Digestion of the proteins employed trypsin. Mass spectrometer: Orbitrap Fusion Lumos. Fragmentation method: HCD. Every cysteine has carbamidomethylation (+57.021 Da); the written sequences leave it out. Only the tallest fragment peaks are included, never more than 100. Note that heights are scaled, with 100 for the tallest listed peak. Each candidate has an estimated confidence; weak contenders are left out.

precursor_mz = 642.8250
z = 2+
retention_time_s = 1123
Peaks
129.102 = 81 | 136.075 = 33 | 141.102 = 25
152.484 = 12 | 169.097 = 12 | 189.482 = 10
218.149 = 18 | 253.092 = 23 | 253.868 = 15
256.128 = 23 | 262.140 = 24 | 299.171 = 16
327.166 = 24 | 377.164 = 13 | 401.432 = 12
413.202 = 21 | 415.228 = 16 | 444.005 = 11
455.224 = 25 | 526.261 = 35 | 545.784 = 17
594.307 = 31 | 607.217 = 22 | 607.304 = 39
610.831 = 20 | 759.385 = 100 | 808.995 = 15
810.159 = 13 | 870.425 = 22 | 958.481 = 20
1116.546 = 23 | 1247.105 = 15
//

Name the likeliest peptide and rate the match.
- APSAAQPSIN(deam)EKA | 0.90

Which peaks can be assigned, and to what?
218.149 [y2], 759.385 [y7], 958.481 [y9], 1116.546 [y11], 607.304 [y12²⁺], 169.097 [b2], 256.128 [b3], 327.166 [b4], 526.261 [b6], 870.425 [y8-NH3], 141.102 [a2], 299.171 [a4], 413.202 [PSIN(deam) internal], 455.224 [PSAAQ internal]